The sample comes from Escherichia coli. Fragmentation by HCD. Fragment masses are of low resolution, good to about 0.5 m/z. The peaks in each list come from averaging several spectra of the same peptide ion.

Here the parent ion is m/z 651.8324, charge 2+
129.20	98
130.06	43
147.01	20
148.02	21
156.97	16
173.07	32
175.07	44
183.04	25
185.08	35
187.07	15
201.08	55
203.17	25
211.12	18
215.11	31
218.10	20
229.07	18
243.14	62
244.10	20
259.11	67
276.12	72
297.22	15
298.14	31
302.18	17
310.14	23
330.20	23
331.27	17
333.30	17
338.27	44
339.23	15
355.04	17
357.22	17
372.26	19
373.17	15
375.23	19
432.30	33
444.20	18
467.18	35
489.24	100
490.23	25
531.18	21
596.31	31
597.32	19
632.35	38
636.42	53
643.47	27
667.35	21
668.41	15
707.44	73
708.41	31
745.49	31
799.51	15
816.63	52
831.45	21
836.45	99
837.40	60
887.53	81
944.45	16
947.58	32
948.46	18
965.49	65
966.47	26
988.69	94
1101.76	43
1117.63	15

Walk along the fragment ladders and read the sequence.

Precursor m/z 651.8324 at 2+ works out to 1301.650 Da neutral mass.

Reading from the C-terminal end, the y series starts at water plus a proton (19.018):
y1 148.02: +129.00 = E
y2 276.12: +128.10 = K/Q
y3 375.23: +99.11 = V
y4 432.30: +57.07 = G
y5 489.24: +56.94 = G
y6 636.42: +147.18 = F
y7 707.44: +71.02 = A
y8 836.45: +129.01 = E
y9 965.49: +129.04 = E
Last y ion to whole peptide (MH+): 337.17 = a gap (residues unknown)

b series from the N-terminal end, starting value H+ (1.007):
b 338.27: +337.26 = a gap (residues unknown)
b 467.18: +128.91 = E
b 596.31: +129.13 = E
b 667.35: +71.04 = A

Combined: [gap 337.26]EEAFGGV(K/Q)E. These steps give only the mass of each gap.

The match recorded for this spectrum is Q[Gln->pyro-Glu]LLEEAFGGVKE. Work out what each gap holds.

337.26 = Q[Gln->pyro-Glu]LL (calculated 337.200)
Whole peptide: calculated 1301.650 Da, measured 1301.650.

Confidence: 0.99
What each peak is:
ion	m/z
y1	148.02
y2	276.12
y3	375.23
y4	432.30
y5	489.24
y6	636.42
y7	707.44
y8	836.45
y9	965.49
b3	338.27
b4	467.18
b5	596.31
b6	667.35
y3-H2O	357.22
y5 isotope	490.23
y7 isotope	708.41
y8 isotope	837.40
y9 isotope	966.47